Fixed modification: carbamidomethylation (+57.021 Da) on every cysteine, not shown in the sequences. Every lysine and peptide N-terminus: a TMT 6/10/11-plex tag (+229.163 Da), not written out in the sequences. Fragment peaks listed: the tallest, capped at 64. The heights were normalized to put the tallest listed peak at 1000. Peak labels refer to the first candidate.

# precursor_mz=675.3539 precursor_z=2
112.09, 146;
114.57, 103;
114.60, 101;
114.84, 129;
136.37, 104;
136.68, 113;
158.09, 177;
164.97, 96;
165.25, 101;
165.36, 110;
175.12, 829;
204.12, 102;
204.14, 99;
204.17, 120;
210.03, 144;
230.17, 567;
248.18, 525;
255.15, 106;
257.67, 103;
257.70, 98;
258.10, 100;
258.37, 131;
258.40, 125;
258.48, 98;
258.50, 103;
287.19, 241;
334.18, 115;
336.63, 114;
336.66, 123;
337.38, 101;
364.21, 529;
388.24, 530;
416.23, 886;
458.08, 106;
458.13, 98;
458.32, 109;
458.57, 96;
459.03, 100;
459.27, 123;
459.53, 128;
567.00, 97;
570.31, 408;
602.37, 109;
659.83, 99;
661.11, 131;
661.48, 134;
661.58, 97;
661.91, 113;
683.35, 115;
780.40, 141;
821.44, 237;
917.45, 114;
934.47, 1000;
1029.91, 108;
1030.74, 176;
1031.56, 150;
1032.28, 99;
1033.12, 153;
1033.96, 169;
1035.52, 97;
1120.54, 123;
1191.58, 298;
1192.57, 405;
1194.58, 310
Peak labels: {"175.12": "y1 +R", "683.35": "y7", "780.40": "y8 +P", "934.47": "y10 +PG", "287.19": "b1 +G", "416.23": "b2 +E", "570.31": "b4 +PG", "821.44": "b7 +PPG", "158.09": "y1-17", "917.45": "y10-17", "388.24": "a2", "112.09": "imm R-17", "230.17": "cleaved tag"}
Call: GEPGPPGPAGER
Confidence in the match: high
Other candidates: n/a
Modified residues: only the fixed ones
Molecular formula: C55[13C]4H93N16[15N]O19
Precursor error: -0.4 ppm
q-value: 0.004
From protein: Collectin-12 (Colec12, Q8K4Q8)
Taxon: Mus musculus
Precursor neutral mass: 1348.693 Da
Residues whose order the peaks leave open: P3-G4, P6-G7, P8-E11

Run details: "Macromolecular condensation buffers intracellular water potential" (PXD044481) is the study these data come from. Source species: Mus musculus. Conditions of this sample: material: primary lung fibroblasts; tmt channels: control, hypoosmotic, hyperosmotic, low temperature, high temperature (duplicates) mixed in one run. Digestion enzyme: trypsin. Spectra from Q Exactive, fragmentation method HCD.